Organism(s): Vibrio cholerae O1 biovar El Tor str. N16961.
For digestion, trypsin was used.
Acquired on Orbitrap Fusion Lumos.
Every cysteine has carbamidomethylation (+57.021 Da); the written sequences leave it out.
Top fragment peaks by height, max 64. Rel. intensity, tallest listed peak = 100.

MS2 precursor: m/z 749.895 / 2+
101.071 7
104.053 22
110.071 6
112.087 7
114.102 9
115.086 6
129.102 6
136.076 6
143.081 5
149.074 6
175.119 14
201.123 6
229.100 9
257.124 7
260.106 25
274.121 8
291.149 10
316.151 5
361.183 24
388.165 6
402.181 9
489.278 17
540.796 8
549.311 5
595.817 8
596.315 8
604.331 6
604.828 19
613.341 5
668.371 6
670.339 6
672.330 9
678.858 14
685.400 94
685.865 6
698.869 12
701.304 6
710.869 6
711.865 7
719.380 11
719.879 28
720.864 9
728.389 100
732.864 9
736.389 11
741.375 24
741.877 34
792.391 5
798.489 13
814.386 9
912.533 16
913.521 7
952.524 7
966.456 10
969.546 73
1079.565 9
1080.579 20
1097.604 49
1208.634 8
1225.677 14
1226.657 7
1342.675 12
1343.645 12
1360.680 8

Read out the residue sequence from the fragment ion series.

For precursor m/z 749.895 and charge 2+: neutral mass 1497.775 Da.

y series read C-terminus first; origin at water plus a proton (19.018):
y1 175.119: +156.101 = R
y? 361.183: +186.064 = a gap that may be W, or A + D, or E + G (this step gives no order)
y? 489.278: +128.095 = K
y? 685.400: +196.122 = a gap that may be P + V (this step gives no order)
y? 798.489: +113.089 = L/I
y? 912.533: +114.044 = N
y? 969.546: +57.013 = G
y? 1097.604: +128.058 = Q
y? 1225.677: +128.073 = Q
Mass difference, last y ion to MH+: 273.11 = a gap that may be C(+57.02) + L/I, or S + W (this step gives no order)

Reading the b ions from the N-terminus, with a proton (1.007) as the start:
b2 143.081: +142.074 = maybe A + A
b3 274.121: +131.040 = M
b4 402.181: +128.060 = Q
b? 701.304: +299.123 = a gap that this step does not resolve
b? 814.386: +113.082 = L/I

Partial sequence: <gap 142.074>MQQGNL<gap 196.122>K<gap 186.064>R. L is written for L/I.

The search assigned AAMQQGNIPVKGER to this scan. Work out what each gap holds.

142.074 Da is AA, whose residues add up to 142.074.
196.122 Da is PV, whose residues add up to 196.121.
186.064 Da is GE, whose residues add up to 186.064.
Its calculated mass is 1497.772 Da, and the precursor gives 1497.775.

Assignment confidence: almost certain, 99%
Explained peaks:
101.071 → Imm-Q
104.053 → Imm-M
112.087 → Imm-R-NH3
115.086 → a2
143.081 → b2
175.119 → y1
257.124 → internal QQ
260.106 → internal MQ
274.121 → b3
361.183 → y3
388.165 → internal MQQ
402.181 → b4
489.278 → y4
540.796 → y10-NH3^2+
549.311 → y10^2+
604.331 → y11-H2O^2+
604.828 → y11-NH3^2+
613.341 → y11^2+
668.371 → y6-NH3
670.339 → y12-NH3^2+
678.858 → y12^2+
685.400 → y6
701.304 → b7
741.375 → precursor-NH3^2+
741.877 → precursor-NH3^2+ 13C
798.489 → y7
814.386 → b8
912.533 → y8
952.524 → y9-NH3
969.546 → y9
1080.579 → y10-NH3
1097.604 → y10
1208.634 → y11-NH3
1225.677 → y11